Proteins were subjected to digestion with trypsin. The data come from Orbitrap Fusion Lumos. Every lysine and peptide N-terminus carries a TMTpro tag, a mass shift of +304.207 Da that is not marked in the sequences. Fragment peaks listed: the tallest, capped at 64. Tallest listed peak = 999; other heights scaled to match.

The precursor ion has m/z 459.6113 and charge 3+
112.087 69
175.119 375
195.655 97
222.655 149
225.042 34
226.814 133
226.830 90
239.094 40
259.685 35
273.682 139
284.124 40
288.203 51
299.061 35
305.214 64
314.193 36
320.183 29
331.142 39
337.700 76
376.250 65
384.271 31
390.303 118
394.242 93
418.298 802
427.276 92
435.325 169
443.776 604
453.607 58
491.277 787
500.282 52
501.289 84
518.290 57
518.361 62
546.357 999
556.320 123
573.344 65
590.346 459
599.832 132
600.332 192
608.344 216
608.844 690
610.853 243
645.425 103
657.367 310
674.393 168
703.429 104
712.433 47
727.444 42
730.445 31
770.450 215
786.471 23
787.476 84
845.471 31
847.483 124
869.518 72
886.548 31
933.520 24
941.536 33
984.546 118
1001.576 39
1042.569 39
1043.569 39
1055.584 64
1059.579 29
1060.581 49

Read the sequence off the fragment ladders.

The precursor ion at m/z 459.6113 carries charge 3+, so its neutral mass is 1375.812 Da.

Stepping through the y ions from the C-terminus, beginning from water plus a proton (19.018):
y1 175.119: +156.101 = R
y? 573.344: +398.225 = an unread stretch
y? 674.393: +101.049 = T
y? 787.476: +113.083 = L/I
y? 886.548: +99.072 = V
y? 1001.576: +115.028 = D
From the final y ion to the whole peptide (MH+): 375.24 = A with the terminal +304.21

Starting from a proton (1.007), the b series reads from the N-terminus:
b1 376.250: +375.243 = A with the terminal +304.21
b2 491.277: +115.027 = D
b3 590.346: +99.069 = V
b4 703.429: +113.083 = L/I
b6 933.520: +230.091 = perhaps E + T, or M + V (order unknown)
Last b ion to MH+ minus water: 425.29 = an unread stretch

The complement of y 573.344 lies 129.04 from b 933.520: E
The complement of y 175.119 lies 269.19 from b 933.520: perhaps L/I + R (order unknown)

What the steps support is ADVLTE<269.19>R; they leave the rest open. Mass does not tell L from I, so L stands for either.

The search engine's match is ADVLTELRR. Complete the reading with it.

Gap 269.19 -> LR (269.185)
Whole peptide: calculated 1375.811 Da, measured 1375.812.

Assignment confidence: 99%
Fragment annotation:
* 112.09 = immonium R-NH3
* 175.12 = y1
* 222.66 = y3(2+)
* 305.21 = whole tag
* 314.19 = y2-NH3
* 337.70 = y5(2+)
* 376.25 = b1
* 394.24 = y6(2+)
* 427.28 = y3-NH3
* 443.78 = y7(2+)
* 453.61 = prec-H2O(3+)
* 491.28 = b2
* 500.28 = internal TELR
* 501.29 = y8(2+)
* 556.32 = y4-NH3
* 573.34 = y4
* 590.35 = b3
* 657.37 = y5-NH3
* 674.39 = y5
* 703.43 = b4
* 770.45 = y6-NH3
* 786.47 = b5-H2O
* 787.48 = y6
* 869.52 = y7-NH3
* 886.55 = y7
* 933.52 = b6
* 984.55 = y8-NH3
* 1001.58 = y8